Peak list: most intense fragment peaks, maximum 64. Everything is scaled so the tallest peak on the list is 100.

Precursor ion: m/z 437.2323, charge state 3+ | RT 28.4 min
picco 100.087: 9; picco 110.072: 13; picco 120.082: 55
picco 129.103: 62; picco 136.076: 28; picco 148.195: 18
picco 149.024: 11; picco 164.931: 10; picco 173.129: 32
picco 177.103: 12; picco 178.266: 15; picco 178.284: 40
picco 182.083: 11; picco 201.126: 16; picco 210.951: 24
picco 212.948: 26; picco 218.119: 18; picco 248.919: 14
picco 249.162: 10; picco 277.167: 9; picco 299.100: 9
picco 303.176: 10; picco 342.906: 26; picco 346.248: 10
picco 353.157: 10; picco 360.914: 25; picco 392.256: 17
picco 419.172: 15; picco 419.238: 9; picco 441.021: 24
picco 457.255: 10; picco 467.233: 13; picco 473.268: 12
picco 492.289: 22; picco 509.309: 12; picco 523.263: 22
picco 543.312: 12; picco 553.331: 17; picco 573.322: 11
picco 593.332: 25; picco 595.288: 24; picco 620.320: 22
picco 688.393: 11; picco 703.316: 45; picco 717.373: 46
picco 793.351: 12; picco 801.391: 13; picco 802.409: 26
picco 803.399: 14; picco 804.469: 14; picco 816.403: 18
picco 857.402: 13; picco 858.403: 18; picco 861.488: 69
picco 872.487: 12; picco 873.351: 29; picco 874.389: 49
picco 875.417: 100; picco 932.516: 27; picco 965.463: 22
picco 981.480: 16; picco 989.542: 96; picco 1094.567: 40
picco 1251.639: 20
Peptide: TVKYTPPGAGRY (confidence 0.99)
Mods: none
Chemical formula: C60H92N16O17
Backbone bonds with an ion: 10 of 11
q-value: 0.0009
Protein: Filamin-C (FLNC, Q14315)
Organism: Homo sapiens
Precursor neutral mass: 1308.675 Da
Order taken from the database: T1-V2
Assignments:
Y immonium 136.076
a2 173.129
y1 182.083
b2 201.126
c3 346.248
b4 492.289
c4 509.309
y5 523.263
c11(2+) 573.322
b5 593.332
y6 620.320
y7 717.373
y8-17 801.391
z8 802.409
c7 804.469
c8 861.488
c9 932.516
z9 965.463
y9 981.480
c10 989.542
z10+1 1094.567

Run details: The specimen is from Homo sapiens. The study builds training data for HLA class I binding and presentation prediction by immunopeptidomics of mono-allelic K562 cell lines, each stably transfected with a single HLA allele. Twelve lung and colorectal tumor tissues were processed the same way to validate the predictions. Digestion protocol: none (no protease). Setup: Orbitrap Fusion Lumos, EThcD.